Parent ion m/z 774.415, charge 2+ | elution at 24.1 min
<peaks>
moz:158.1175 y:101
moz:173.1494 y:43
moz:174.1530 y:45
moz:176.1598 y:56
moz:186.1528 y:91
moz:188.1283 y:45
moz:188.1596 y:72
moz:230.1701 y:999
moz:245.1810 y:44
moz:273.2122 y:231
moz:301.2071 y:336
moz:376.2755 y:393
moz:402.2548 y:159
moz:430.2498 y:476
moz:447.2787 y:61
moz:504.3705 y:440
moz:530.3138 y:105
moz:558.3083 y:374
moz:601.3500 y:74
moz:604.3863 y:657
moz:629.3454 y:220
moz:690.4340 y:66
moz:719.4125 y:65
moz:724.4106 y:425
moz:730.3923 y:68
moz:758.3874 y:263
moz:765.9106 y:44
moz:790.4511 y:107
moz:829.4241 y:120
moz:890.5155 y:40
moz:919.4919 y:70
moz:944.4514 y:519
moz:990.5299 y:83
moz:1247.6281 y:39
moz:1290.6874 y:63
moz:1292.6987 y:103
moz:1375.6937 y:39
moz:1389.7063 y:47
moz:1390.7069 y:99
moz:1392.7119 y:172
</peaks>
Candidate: [TMT6plex]-AEQAEADK[Succinyl]K[TMT6plex]
Conf.: probable
Explained intensity: 72%
Backbone bonds with an ion: 8 of 8
Precursor neutral mass: 1546.815 Da
Residues whose order the peaks leave open: none
Explained peaks:
230.1701,cleaved tag
604.3863,y2
944.4514,b7
430.2498,b2
376.2755,y1
558.3083,b3
301.2071,b1
758.3874,b5
273.2122,a1
629.3454,b4
402.2548,a2
829.4241,b6
790.4511,y4
530.3138,a3
990.5299,y6
601.3500,a4
919.4919,y5
730.3923,a5
719.4125,y3
765.9106,precursor-NH3^2
1247.6281,y8

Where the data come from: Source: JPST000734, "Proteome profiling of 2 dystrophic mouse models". Sampled organism(s): Mus musculus. Recorded for this sample: strain: C57BL/6 background; material: tibialis anterior muscle; health: mixed: healthy and Duchenne muscular dystrophy models; time: 16 weeks of age; multiplexed genotypes: wild type, mdx, mdx52 (3 mice each); fraction: IEF fraction 22. Peptides were generated by digestion with trypsin. Mass spectrometer: Q Exactive. Fragmentation method: HCD.